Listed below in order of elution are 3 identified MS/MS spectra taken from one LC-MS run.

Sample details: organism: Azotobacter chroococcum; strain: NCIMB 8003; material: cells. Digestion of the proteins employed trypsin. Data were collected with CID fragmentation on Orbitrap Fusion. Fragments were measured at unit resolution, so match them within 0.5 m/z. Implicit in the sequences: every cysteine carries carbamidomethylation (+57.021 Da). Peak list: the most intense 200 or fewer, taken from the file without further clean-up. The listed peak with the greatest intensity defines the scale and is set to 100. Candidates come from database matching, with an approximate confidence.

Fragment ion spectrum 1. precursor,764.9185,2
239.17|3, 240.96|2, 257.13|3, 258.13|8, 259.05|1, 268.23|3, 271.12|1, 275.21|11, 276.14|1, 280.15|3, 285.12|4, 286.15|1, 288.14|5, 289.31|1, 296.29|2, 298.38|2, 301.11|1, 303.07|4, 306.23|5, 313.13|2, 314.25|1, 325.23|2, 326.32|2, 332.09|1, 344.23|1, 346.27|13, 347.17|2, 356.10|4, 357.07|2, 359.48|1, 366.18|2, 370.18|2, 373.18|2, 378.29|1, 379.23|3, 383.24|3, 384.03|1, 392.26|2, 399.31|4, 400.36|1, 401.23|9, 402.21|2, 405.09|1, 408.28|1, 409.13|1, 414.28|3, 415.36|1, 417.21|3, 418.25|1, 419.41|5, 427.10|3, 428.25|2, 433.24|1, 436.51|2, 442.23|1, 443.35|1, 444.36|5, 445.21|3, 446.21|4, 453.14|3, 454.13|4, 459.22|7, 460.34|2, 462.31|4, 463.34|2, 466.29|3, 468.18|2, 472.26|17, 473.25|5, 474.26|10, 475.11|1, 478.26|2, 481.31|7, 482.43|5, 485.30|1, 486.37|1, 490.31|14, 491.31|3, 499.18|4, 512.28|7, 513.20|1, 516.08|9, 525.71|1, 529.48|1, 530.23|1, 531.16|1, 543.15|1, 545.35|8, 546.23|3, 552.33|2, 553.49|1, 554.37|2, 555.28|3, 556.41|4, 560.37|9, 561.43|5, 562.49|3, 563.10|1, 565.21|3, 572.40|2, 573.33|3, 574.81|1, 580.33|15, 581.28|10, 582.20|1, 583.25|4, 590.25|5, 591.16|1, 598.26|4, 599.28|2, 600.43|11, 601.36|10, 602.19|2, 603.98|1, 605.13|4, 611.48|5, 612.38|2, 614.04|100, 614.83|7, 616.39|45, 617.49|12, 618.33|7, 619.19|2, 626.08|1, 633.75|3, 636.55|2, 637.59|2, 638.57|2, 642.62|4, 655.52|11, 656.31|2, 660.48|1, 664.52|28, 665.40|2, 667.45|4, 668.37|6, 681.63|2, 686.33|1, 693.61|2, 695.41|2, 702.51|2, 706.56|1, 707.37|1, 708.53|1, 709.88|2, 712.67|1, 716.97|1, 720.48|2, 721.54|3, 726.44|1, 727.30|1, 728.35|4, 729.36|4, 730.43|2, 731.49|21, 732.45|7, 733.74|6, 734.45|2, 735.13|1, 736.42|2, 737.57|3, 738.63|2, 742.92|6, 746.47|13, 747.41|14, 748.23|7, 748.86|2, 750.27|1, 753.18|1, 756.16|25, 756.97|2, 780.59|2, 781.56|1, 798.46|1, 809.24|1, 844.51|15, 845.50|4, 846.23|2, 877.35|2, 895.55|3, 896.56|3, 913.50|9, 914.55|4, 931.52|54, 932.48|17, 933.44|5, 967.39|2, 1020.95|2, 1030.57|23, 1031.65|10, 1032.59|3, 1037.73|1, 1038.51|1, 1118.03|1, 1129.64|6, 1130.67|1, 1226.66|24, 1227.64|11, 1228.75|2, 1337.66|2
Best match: SNTPVVSIDAAGNKR
Posterior probability: 0.99
Formula: C63H109N21O23
Monoisotopic mass: 1527.8005 Da
Precursor mass error: +14.3 ppm
Intensity explained: 51%
Bond coverage: 11 of 14
Precursor neutral mass: 1527.822 Da
Order not fixed by the main ion series: S1-N2, N13-R15
Labelled peaks:
m/z 614.04: y12^2
m/z 931.52: y9
m/z 616.39: y6
m/z 664.52: y13^2
m/z 756.16: prec-18^2
m/z 1226.66: b13 or y12
m/z 1030.57: y10
m/z 731.49: y7
m/z 932.48: y9 M+1
m/z 844.51: y8
m/z 580.33: b6-18
m/z 617.49: y6 M+1
m/z 655.52: y13-18^2
m/z 275.21: a3
m/z 474.26: y4
m/z 1031.65: y10 M+1
m/z 913.50: b9
m/z 516.08: y10^2
m/z 545.35: y5
m/z 481.31: b5-18
m/z 732.45: y7 M+1
m/z 668.37: b7-17
m/z 1129.64: y11
m/z 285.12: b3-18
m/z 303.07: b3
m/z 399.31: y3-18
m/z 845.50: y8 M+1
m/z 598.26: b6
m/z 667.45: b7-18
m/z 417.21: y3
m/z 895.55: b9-18
m/z 383.24: b4-17
m/z 546.23: y5 M+1
m/z 1337.66: b14-17
m/z 599.28: b6 M+1
m/z 475.11: y4 M+1
m/z 1130.67: y11 M+1
m/z 400.36: y3-18 M+1

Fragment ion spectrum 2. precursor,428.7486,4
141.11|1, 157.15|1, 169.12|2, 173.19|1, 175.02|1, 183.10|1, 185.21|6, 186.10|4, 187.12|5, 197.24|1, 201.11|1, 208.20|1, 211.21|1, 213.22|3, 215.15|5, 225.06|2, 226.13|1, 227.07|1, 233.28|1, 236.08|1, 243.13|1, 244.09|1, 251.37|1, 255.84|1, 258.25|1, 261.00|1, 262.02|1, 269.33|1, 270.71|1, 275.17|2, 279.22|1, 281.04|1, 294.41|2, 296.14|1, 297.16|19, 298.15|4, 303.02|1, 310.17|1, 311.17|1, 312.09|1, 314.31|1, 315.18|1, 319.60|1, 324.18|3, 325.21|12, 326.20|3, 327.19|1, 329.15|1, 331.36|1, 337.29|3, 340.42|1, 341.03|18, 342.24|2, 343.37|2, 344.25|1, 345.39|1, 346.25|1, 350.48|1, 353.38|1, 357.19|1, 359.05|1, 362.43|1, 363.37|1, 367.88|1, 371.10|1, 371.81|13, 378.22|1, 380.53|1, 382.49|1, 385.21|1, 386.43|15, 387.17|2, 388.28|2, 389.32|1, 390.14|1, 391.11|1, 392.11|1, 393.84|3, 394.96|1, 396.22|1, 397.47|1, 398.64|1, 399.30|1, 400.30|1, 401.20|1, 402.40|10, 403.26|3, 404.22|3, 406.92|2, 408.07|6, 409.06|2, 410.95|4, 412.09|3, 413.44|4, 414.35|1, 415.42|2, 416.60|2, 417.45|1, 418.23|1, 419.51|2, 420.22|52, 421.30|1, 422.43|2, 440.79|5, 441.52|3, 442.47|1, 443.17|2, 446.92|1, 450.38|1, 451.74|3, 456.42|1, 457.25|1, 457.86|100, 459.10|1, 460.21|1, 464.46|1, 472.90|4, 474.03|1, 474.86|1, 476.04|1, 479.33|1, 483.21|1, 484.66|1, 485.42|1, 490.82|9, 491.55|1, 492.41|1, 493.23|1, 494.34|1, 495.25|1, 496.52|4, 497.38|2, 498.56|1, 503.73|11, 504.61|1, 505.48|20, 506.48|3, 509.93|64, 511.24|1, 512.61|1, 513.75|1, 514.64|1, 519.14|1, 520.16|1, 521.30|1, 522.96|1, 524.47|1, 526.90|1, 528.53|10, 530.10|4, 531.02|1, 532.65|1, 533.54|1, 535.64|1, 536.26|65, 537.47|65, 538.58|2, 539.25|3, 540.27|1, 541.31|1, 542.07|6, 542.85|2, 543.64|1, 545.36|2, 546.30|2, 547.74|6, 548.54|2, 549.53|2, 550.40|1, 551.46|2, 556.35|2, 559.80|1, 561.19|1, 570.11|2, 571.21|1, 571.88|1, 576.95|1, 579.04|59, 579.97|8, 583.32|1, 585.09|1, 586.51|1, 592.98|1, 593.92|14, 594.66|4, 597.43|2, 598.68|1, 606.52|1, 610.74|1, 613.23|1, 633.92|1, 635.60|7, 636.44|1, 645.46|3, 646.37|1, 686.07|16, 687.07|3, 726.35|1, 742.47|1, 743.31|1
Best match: ANGVTLFEGHGKLLAGK
Posterior probability: 0.99
Formula: C77H126N22O22
Monoisotopic mass: 1710.9417 Da
Precursor mass error: +13.8 ppm
Intensity explained: 38%
Bond coverage: 6 of 16
Precursor neutral mass: 1710.965 Da
Order not fixed by the main ion series: A1-N2, T5-L6, G9-K17
Labelled peaks:
m/z 457.86: y13^3
m/z 509.93: y15^3
m/z 579.04: y11^2
m/z 505.48: y10^2
m/z 686.07: y13^2
m/z 386.43: y11^3
m/z 325.21: b4-17
m/z 503.73: b15^3 or y15-18^3
m/z 490.82: y14^3
m/z 215.15: a3
m/z 440.79: y9^2
m/z 324.18: b4-18
m/z 225.06: b3-18

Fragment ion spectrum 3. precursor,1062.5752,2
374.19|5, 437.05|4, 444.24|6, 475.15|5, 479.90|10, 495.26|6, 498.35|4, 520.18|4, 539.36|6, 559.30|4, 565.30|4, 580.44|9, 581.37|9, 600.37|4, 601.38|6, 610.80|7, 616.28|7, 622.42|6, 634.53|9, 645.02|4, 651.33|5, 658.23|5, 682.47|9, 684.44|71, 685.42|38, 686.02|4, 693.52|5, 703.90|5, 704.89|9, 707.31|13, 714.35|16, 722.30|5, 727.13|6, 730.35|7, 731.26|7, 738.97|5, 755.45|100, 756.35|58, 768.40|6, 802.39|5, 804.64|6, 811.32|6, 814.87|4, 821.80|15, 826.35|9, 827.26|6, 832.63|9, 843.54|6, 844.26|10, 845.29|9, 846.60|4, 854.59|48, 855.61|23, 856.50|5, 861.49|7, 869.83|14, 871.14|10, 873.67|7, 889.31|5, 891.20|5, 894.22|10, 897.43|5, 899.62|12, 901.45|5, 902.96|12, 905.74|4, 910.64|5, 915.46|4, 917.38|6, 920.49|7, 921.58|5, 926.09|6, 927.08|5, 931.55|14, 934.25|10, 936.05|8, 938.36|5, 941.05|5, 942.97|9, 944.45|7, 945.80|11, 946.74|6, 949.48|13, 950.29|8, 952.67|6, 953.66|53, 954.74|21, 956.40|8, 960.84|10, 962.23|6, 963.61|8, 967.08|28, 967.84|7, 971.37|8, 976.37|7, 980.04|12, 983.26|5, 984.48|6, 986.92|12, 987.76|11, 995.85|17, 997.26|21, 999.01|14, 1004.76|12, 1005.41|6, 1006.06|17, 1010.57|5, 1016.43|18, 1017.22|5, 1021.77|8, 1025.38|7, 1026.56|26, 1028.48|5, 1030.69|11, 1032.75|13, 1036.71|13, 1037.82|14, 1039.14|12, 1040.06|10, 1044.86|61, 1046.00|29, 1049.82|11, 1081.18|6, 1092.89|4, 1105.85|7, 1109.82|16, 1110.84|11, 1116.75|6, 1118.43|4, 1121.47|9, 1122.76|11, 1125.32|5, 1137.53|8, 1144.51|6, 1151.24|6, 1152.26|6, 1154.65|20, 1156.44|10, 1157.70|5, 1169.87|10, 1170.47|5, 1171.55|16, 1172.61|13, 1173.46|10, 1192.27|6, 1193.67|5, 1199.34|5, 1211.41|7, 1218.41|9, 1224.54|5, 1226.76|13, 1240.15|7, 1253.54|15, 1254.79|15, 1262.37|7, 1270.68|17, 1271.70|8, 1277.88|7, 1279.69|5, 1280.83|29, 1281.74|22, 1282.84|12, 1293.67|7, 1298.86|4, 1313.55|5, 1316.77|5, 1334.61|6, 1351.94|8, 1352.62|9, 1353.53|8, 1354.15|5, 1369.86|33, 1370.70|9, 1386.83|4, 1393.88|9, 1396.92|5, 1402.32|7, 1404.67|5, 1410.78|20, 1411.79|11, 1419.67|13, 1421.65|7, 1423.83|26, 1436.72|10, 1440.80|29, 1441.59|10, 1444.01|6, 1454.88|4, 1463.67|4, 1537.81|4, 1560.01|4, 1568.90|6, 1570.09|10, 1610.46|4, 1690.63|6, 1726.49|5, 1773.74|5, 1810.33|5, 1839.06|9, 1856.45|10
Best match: DNVECLIGNGVVVAPDALLR
Posterior probability: 0.90
Formula: C91H154N26O30S
Monoisotopic mass: 2123.1045 Da
Precursor mass error: +14.8 ppm
Intensity explained: 32%
Bond coverage: 9 of 19
Precursor neutral mass: 2123.136 Da
Order not fixed by the main ion series: D1-L6, G10-V11, D16-R20
Labelled peaks:
m/z 755.45: y7
m/z 684.44: y6
m/z 756.35: y7 M+1
m/z 953.66: y9
m/z 854.59: y8
m/z 685.42: y6 M+1
m/z 1369.86: b13
m/z 1280.83: y13
m/z 1440.80: b14
m/z 1423.83: b14-17
m/z 855.61: y8 M+1
m/z 1281.74: y13 M+1
m/z 954.74: y9 M+1
m/z 1154.65: b11-17
m/z 1270.68: b12
m/z 714.35: b6-17
m/z 1109.82: y11
m/z 1171.55: b11
m/z 1172.61: b11 M+1
m/z 1110.84: y11 M+1
m/z 1370.70: b13 M+1
m/z 1393.88: y14
m/z 1271.70: b12 M+1
m/z 901.45: b8
m/z 600.37: b5-18
m/z 1537.81: b15